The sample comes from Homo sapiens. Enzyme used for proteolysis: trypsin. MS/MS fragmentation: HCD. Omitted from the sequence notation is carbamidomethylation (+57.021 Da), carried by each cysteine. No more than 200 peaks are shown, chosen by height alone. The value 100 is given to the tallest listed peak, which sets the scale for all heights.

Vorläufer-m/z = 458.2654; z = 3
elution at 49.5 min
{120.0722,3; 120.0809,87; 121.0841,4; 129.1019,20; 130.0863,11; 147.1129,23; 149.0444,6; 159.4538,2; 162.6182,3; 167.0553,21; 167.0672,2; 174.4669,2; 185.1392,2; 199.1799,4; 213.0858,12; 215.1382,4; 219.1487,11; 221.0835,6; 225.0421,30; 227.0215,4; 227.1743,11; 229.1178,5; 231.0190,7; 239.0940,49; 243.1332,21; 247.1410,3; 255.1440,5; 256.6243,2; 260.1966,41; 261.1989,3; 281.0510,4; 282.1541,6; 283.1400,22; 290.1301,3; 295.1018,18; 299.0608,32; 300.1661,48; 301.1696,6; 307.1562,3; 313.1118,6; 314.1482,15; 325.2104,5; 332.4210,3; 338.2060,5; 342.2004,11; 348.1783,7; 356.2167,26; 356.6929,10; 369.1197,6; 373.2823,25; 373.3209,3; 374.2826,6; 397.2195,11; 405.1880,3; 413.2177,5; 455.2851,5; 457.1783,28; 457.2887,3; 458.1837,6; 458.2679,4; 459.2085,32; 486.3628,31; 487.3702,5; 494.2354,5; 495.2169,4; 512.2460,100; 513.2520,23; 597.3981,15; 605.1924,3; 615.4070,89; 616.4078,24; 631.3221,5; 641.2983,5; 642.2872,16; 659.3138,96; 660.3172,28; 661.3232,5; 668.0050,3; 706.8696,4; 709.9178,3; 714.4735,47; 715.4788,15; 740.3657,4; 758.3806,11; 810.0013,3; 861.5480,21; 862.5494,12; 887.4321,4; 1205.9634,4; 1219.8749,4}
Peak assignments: 147.1129 = y1 +K | 260.1966 = y2 +L | 373.2823 = y3 +L | 486.3628 = y4 +L | 615.4070 = y5 +E | 714.4735 = y6 +V | 861.5480 = y7 +F | 300.1661 = b3 +KGN | 397.2195 = b4 +P | 512.2460 = b5 +D | 256.6243 = b5^2 | 659.3138 = b6 +F | 758.3806 = b7 +V | 887.4321 = b8 +E | 129.1019 = y1-H2O | 130.0863 = y1-NH3 | 597.3981 = y5-H2O | 282.1541 = b3-H2O | 283.1400 = b3-NH3 | 494.2354 = b5-H2O | 495.2169 = b5-NH3 | 641.2983 = b6-H2O | 642.2872 = b6-NH3 | 740.3657 = b7-H2O | 631.3221 = a6 | 458.2679 = prec^3 | 199.1799 = internal LL-CO | 213.0858 = internal PD | 215.1382 = internal EL-CO | 227.1743 = internal LL | 229.1178 = internal VE | 243.1332 = internal EL | 338.2060 = internal ELL-H2O | 342.2004 = internal VEL | 356.2167 = internal ELL | 455.2851 = internal VELL | 120.0809 = F immonium | 121.0841 = F immonium+i | 261.1989 = y2+i | 301.1696 = b3+i | 374.2826 = y3+i | 487.3702 = y4+i | 513.2520 = b5+i | 616.4078 = y5+i | 660.3172 = b6+i | 661.3232 = b6+2i | 715.4788 = y6+i | 862.5494 = y7+i
Peptide: KGNPDFVELLLK
Confidence: confident, 99%
Chemical formula: C64H105N15O18
Explained intensity: 73%
Backbone bonds with an ion: 9 of 11
Protein: Ankyrin repeat and SOCS box protein 17 (ASB17, Q8WXJ9)
Protein positions: 105-116